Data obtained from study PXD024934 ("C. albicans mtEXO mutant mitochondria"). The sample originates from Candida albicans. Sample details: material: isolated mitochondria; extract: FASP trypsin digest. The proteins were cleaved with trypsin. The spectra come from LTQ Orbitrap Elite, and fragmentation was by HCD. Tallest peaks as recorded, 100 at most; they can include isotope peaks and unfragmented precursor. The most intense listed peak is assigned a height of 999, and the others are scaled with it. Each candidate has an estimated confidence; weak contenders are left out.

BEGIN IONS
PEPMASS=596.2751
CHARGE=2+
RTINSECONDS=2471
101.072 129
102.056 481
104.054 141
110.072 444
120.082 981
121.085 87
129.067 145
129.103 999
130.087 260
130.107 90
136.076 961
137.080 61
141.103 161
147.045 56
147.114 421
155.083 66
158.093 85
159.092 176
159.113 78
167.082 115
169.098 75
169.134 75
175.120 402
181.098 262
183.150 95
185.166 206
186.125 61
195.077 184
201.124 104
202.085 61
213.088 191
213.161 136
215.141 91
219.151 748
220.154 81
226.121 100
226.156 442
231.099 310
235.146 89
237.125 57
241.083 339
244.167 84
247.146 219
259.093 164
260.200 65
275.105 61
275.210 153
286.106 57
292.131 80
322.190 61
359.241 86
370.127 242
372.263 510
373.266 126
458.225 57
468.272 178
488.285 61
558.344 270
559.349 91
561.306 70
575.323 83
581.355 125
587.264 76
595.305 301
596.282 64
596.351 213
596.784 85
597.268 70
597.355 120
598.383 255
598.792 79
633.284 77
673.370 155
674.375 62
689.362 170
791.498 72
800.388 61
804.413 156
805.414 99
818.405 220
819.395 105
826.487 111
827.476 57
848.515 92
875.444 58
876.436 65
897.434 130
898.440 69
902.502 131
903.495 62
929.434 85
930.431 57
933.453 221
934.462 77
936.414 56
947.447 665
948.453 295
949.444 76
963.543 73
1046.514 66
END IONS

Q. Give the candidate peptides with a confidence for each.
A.
- EEEMDWPKK [secure, 99%]

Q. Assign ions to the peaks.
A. a1 = 102.056, immonium M = 104.054, y1-H2O = 129.103, y1-NH3 = 130.087, y1-H2O isotope = 130.107, y1 = 147.114, immonium W = 159.092, a2 = 231.099, b2-H2O = 241.083, b2 = 259.093, y2 = 275.210, b3-H2O = 370.127, y3 = 372.263, y3 isotope = 373.266, y7-H2O 2+ = 458.225, y4 = 558.344, y4 isotope = 559.349, precursor-H2O 2+ = 587.264, y5 = 673.370, y5 isotope = 674.375, y6 = 804.413, y6 isotope = 805.414, y7 = 933.453, y7 isotope = 934.462

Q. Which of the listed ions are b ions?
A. b2.

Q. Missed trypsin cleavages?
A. The enzyme failed to cut after K8, giving a count of 1.